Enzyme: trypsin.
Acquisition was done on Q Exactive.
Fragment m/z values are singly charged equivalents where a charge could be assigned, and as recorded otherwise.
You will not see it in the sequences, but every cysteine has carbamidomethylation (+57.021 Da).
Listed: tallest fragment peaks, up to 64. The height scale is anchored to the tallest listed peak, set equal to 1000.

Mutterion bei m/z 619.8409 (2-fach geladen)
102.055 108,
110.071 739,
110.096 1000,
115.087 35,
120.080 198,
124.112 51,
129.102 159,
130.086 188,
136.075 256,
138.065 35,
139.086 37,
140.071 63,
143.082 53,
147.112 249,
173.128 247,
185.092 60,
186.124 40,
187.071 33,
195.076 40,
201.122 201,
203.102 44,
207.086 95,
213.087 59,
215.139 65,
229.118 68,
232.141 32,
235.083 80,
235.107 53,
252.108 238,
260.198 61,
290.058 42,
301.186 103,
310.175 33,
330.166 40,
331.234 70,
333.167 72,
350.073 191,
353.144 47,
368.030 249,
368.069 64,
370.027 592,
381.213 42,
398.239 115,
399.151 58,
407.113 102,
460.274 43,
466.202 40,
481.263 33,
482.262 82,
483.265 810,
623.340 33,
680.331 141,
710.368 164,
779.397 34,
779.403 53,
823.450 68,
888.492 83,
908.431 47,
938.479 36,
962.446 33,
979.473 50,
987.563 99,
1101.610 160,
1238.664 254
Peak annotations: 102.055 = imm(E); 110.071 = imm(H); 129.102 = y1-H2O; 130.086 = y1-NH3; 147.112 = y1; 235.083 = b2-NH3; 252.108 = b2; 260.198 = y2; 330.166 = int. N(+0.98)TI; 331.234 = y3; 333.167 = b3-H2O; 460.274 = y4; 466.202 = b4; 680.331 = b6; 779.403 = b7; 888.492 = y8; 908.431 = b8; 962.446 = b9-NH3; 979.473 = b9; 987.563 = y9; 1101.610 = y10; 1238.664 = precursor
Peptide call: HNVN(+0.98)TIVEALK
Probability correct: 0.99
Modified residues: deamidation on N4 | Formula: C54H91N15O18 | Calculated mass: 1237.6667 Da | Error: +0.5 ppm | Backbone bonds with an ion: 9 of 10 | Residues whose order the peaks leave open: T5-I6